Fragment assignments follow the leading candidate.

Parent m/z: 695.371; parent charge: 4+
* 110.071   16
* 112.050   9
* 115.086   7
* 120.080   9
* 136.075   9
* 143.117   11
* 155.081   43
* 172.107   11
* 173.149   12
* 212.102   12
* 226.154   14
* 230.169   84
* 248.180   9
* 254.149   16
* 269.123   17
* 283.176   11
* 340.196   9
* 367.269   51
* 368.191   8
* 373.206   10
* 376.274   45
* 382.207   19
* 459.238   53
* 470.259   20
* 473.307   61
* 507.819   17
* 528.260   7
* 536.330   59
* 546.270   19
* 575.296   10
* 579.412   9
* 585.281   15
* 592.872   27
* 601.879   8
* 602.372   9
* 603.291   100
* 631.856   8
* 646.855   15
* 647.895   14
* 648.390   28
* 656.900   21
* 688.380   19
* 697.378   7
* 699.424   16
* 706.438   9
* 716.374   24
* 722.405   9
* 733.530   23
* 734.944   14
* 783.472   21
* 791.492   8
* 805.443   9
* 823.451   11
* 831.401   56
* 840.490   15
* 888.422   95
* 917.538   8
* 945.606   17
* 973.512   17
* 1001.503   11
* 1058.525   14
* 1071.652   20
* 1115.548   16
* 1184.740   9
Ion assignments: 376.274 = y1 +K(tmt) | 733.530 = y2 +K(tmt) | 367.269 = y2(2+) | 945.606 = y4 +PD | 473.307 = y4(2+) | 459.238 = b3 +(tmt)-GGD | 546.270 = b4 +S | 603.291 = b5 +G | 716.374 = b6 +L | 831.401 = b7 +D | 888.422 = b8 +G | 1001.503 = b9 +L | 1058.525 = b10 +G | 1115.548 = b11 +G | 507.819 = y5-98(2+) | 1071.652 = y6-98 | 536.330 = y6-98(2+) | 1184.740 = y7-98 | 592.872 = y7-98(2+) | 656.900 = y8-98(2+) | 697.378 = y8-17(2+) | 706.438 = y9-98(2+) | 734.944 = y10-98(2+) | 783.472 = y11-98(2+) | 823.451 = y11-18(2+) | 840.490 = y13-98(2+) | 528.260 = b4-18 | 585.281 = b5-18 | 575.296 = a5 | 688.380 = a6 | 973.512 = a9 | 155.081 = int GP | 212.102 = int GGP | 254.149 = int PGV | 269.123 = int GGPG | 382.207 = int PGVQ | 230.169 = whole tag
Top hit: (tmt)-GGDSGLDGLGGPGVQLGS(ph)PDK(tmt)K(tmt)
P(correct): 99%
Mods: a TMT 6/10/11-plex tag on the N-terminus, phosphorylation on S18, a TMT 6/10/11-plex tag on K21 and a TMT 6/10/11-plex tag on K22 | Formula: C108[13C]12H200N28[15N]3O41P | Monoisotopic mass: 2777.4569 Da | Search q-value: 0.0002 | Observed mass: 2777.455 Da | Order not fixed by the main ion series: G1-D3, P12-S18, P19-D20

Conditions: The sample material stems from Homo sapiens. Peptides were produced with trypsin as the protease. What were the spectra measured on? Q Exactive.